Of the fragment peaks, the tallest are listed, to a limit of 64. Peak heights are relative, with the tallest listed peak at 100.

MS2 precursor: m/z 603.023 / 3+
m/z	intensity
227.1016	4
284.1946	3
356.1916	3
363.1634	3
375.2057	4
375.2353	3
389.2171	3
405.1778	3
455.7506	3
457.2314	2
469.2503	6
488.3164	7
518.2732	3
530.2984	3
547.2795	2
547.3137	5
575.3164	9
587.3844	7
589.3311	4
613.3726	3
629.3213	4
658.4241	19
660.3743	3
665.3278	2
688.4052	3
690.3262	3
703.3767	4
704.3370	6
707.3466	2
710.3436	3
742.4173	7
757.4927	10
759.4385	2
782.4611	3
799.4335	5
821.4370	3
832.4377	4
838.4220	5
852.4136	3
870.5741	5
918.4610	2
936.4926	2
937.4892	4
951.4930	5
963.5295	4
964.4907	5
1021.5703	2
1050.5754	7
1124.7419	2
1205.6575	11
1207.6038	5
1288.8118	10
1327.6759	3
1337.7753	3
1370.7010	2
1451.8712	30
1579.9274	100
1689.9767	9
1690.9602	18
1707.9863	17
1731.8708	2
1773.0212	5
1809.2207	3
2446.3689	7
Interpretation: VQQYYRVLVAVLLSR
Probability correct: 99%
Alternative assignments: none
Mods: none; Chemical formula: C84H139N23O21; Monoisotopic mass: 1806.0516 Da; Bonds covered: 11 of 14; Organism: Mus musculus; Residues the ladder does not order: Y5-R6, L13-R15
Marked peaks:
375.24	y3+ +LSR
488.32	y4+ +L
587.38	y5+ +V
658.42	y6+ +A
757.49	y7+ +V
870.57	y8+ +L
1288.81	y11+ +YRV
1451.87	y12+ +Y
1579.93	y13+ +Q
1707.99	y14+ +Q
356.19	b3+ +VQQ
838.42	b6+ +YYR
937.49	b7+ +V
469.25	b7++
1050.58	b8+ +L
575.32	b9++ +V
660.37	b11++ +AV
1689.98	y14-H2O+
1690.96	y14-NH3+
284.19	int(LVA)

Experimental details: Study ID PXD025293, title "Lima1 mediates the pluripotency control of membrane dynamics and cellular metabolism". The origin of the sample is Mus musculus. Sample conditions: treatment: proximity-dependent biotinylation of Lima1 interactors; extract: anti-biotin antibody enrichment of biotinylated peptides. The proteins were cleaved with trypsin. MS instrument: timsTOF Pro. The software merged each recognised isotope cluster into one peak at charge 1.